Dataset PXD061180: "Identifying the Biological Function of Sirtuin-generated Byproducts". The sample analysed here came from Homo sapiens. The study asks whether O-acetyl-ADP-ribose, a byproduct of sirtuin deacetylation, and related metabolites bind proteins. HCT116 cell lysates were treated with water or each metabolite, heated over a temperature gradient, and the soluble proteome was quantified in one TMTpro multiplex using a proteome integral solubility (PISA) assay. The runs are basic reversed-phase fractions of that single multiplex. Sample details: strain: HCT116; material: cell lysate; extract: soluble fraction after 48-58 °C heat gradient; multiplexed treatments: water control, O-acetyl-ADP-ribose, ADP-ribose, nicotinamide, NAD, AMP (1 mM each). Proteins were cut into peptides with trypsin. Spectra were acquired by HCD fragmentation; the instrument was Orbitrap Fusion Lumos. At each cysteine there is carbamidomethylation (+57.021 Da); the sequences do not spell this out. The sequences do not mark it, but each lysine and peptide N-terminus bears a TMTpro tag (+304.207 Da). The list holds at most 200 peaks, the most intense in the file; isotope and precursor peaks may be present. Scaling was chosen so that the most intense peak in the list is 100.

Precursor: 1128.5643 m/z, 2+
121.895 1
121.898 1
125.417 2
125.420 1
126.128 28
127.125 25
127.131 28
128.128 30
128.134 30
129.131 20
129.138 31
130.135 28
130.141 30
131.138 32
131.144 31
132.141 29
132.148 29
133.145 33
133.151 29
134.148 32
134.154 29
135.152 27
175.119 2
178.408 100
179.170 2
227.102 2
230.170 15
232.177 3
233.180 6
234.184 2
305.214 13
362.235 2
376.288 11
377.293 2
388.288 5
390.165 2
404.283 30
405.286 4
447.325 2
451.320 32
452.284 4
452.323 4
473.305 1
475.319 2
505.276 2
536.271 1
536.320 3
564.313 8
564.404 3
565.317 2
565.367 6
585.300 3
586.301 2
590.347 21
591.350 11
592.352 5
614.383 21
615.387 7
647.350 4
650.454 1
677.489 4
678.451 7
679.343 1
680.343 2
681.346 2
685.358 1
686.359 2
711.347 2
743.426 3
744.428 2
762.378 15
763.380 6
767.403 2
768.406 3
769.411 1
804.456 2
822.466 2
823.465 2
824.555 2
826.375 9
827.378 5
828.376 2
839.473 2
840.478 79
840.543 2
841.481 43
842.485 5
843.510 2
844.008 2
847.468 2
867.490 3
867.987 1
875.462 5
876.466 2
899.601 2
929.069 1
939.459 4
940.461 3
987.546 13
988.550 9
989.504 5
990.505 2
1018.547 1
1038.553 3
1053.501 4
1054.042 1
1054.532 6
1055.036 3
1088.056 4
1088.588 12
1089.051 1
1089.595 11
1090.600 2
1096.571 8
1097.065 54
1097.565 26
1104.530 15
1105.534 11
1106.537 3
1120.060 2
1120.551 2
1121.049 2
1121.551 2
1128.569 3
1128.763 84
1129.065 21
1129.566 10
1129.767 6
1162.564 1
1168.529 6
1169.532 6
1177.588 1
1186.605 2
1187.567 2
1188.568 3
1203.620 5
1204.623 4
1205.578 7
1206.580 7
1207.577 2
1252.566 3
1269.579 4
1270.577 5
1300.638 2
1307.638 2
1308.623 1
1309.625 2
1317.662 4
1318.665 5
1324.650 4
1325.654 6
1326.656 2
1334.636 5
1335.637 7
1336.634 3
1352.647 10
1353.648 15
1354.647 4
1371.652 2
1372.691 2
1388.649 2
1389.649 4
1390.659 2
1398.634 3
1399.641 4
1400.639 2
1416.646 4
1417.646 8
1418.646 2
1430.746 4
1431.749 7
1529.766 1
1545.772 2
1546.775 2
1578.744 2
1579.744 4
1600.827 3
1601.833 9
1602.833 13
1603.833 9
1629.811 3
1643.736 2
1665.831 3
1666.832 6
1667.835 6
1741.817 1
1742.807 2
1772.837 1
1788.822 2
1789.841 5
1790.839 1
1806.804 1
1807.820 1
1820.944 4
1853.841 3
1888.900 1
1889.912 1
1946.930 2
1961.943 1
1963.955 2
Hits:
1. VCM[+15.9949]DLNDTFPEYK	very strong, 99%
Formula: C87[13C]14H156N18[15N]4O31S2 | Theoretical neutral mass: 2255.1099 Da | Backbone bonds with an ion: 12 of 12 | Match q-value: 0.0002 | Protein match: Guanine deaminase (GDA, Q9Y2T3) | Protein positions: 169-181
Ions assigned: {"840.478": "y(4)", "841.481": "y(4) 13C", "133.145": "reporter", "134.148": "reporter", "131.138": "reporter", "451.320": "y(1)", "129.138": "reporter", "131.144": "reporter", "130.141": "reporter", "404.283": "b(1)", "128.128": "reporter", "128.134": "reporter", "133.151": "reporter", "132.148": "reporter", "134.154": "reporter", "132.141": "reporter", "127.131": "reporter", "126.128": "reporter", "130.135": "reporter", "135.152": "reporter", "127.125": "reporter", "614.383": "y(2)", "129.131": "reporter", "762.378": "b(4)-CH4SO", "1104.530": "b(7)-CH4SO", "1353.648": "b(9)-CH4SO 13C", "305.214": "cleaved tag", "987.546": "y(5)", "1088.588": "y(6)", "1089.595": "y(6) 13C", "1105.534": "b(7)-CH4SO 13C", "376.288": "a(1)", "1352.647": "b(9)-CH4SO", "988.550": "y(5) 13C", "826.375": "b(4)", "564.313": "b(2)", "1205.578": "b(8)-CH4SO", "615.387": "y(2) 13C", "1431.749": "y(9) 13C", "1206.580": "b(8)-CH4SO 13C", "1168.529": "b(7)", "1169.532": "b(7) 13C", "763.380": "b(4)-CH4SO 13C", "1318.665": "y(8) 13C", "827.378": "b(4) 13C", "989.504": "b(6)-CH4SO", "1203.620": "y(7)", "1270.577": "b(8) 13C", "875.462": "b(5)-CH4SO", "842.485": "y(4) 13C2", "1204.623": "y(7) 13C", "1317.662": "y(8)", "405.286": "b(1) 13C", "1579.744": "b(11)-CH4SO 13C", "1354.647": "b(9)-CH4SO 13C2", "1416.646": "b(9)", "939.459": "b(5)", "452.323": "y(1) 13C", "647.350": "b(3)-CH4SO", "1269.579": "b(8)", "1430.746": "y(9)", "1053.501": "b(6)", "1399.641": "b(9)-H2O 13C", "1389.649": "a(9) 13C", "743.426": "y(3)", "1128.569": "prec^2", "1106.537": "b(7)-CH4SO 13C2", "940.461": "b(5) 13C", "1398.634": "b(9)-H2O", "536.320": "a(2)", "1388.649": "a(9)", "1578.744": "b(11)-CH4SO", "990.505": "b(6)-CH4SO 13C", "1400.639": "b(9)-H2O 13C2", "711.347": "b(3)", "822.466": "y(4)-H2O", "390.165": "PEY internal", "1090.600": "y(6) 13C2", "1546.775": "y(10) 13C", "744.428": "y(3) 13C", "876.466": "b(5)-CH4SO 13C", "565.317": "b(2) 13C", "1300.638": "y(8)-NH3", "828.376": "b(4) 13C2", "1207.577": "b(8)-CH4SO 13C2", "1545.772": "y(10)", "1390.659": "a(9) 13C2", "823.465": "y(4)-H2O 13C", "377.293": "a(1) 13C", "1186.605": "y(7)-NH3"}